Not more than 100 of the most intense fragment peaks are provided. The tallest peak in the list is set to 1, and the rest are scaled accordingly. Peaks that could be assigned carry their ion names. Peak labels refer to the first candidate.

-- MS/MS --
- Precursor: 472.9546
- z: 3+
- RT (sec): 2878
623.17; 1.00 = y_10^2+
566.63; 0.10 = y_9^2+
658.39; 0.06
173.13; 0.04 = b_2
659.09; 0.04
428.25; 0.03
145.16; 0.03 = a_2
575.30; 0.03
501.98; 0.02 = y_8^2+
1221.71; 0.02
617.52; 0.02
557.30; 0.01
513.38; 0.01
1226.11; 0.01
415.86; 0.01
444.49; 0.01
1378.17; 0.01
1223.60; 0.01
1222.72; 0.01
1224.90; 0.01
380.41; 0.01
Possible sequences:
#1 TALENEFVLLK(+6)K(+6) (prob. 0.99)
Mods: a heavy SILAC label on K11 and a heavy SILAC label on K12; Molecular formula: C53[13C]12H109N15O19; Theoretical neutral mass: 1415.8427 Da; Explained intensity: 79%; Backbone bonds with an ion: 3 of 11; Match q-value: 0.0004; From protein: Keratin, type II cytoskeletal 79 (Krt79, Q8VED5); Residues: 238-249; Species: Mus musculus; Precursor neutral mass: 1415.842 Da; Order not fixed by the main ion series: T1-A2, N5-K12

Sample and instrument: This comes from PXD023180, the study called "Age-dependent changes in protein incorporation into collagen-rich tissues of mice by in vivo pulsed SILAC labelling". The sample was prepared from Mus musculus. Recorded for this sample: treatment: pulsed SILAC heavy lysine diet. The proteins had been digested by trypsin. Precursor fragmentation: CID. Low-resolution MS/MS; allow 0.5 m/z on fragment masses.